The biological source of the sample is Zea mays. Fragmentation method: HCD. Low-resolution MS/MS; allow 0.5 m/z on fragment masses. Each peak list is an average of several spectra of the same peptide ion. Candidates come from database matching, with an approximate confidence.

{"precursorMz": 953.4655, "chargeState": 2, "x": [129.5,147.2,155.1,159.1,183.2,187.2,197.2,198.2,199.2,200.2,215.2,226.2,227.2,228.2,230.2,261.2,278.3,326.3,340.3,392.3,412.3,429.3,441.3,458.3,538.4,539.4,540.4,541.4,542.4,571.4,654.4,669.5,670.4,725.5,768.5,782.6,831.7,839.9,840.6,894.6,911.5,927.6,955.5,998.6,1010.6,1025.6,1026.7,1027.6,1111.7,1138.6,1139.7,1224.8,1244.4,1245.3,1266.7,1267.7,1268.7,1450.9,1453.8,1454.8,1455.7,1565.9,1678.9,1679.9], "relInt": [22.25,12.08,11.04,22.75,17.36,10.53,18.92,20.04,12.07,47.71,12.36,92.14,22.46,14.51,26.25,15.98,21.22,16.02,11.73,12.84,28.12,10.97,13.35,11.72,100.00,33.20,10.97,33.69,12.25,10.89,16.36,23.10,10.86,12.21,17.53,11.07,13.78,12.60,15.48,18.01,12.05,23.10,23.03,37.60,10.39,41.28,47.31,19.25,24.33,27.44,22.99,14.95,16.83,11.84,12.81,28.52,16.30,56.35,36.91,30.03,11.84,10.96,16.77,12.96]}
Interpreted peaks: 147.2 y(1) +K; 278.3 y(2) +M; 441.3 y(3) +Y; 538.4 y(4) +P; 669.5 y(5) +M; 1025.6 y(9); 1267.7 y(11) +EL; 1453.8 y(12) +W; 1678.9 y(14) +PQ; 228.2 b(2) +NI; 782.6 y(13)-H2O++; 200.2 a(2); 768.5 y(6) or b(6); 1138.6 y(10) or b(10); 159.1 immonium W; 539.4 y(4) isotope; 670.4 y(5) isotope; 1268.7 y(11) isotope; 1454.8 y(12) isotope; 1679.9 y(14) isotope
Sequence: NIPQWELAGEVMPYMK
Confidence: 0.99
Mods: none
Formula: C87H132N20O24S2
Theoretical neutral mass: 1904.9165 Da
Stretches of unproven order: N1-I2, P3-Q4, E6-L7, A8-V11